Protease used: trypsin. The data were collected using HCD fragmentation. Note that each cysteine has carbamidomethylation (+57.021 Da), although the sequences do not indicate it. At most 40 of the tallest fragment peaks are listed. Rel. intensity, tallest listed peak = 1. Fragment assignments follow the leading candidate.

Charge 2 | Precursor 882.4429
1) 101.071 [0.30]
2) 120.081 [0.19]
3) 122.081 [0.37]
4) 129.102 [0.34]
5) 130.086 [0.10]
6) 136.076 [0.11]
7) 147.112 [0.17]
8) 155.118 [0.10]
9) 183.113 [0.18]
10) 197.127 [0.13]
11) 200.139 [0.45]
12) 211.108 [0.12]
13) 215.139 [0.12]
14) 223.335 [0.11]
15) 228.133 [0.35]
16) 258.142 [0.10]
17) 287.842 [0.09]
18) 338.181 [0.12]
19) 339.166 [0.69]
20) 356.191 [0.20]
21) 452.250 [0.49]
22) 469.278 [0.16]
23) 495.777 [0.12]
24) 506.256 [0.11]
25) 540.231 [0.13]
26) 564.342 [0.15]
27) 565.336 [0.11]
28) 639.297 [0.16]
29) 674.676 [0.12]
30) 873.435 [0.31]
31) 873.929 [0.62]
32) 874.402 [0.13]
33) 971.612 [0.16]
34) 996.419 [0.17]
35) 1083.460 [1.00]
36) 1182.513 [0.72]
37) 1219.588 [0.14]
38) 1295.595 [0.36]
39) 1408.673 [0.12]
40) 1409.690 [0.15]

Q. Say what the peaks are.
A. {"y1 +K": 147.112, "y4 +DN(+0.98)Y": 540.231, "y5 +V": 639.297, "y8 +NQD": 996.419, "y9 +S": 1083.460, "y10 +V": 1182.513, "y11 +L": 1295.595, "y12 +L": 1408.673, "b2 +QV": 228.133, "b3 +Q": 356.191, "b4 +L": 469.278, "y1-H2O": 129.102, "y1-NH3": 130.086, "b2-NH3": 211.108, "b3-H2O": 338.181, "b3-NH3": 339.166, "b4-NH3": 452.250, "b5-H2O": 564.342, "b5-NH3": 565.336, "a1": 101.071, "a2": 200.139, "parent-H2O^2+": 873.435, "parent-NH3^2+": 873.929, "Y immonium": 136.076}

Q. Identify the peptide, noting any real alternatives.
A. QVQLLVSNQDVDN(+0.98)YK [98%]

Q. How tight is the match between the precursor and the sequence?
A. m/z calculated: 882.4441. Resulting error: -1.4 ppm.

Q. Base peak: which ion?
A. m/z 1083.460 is due to y9, that is, the last 9 residues (SNQDVDNYK), charge 1+.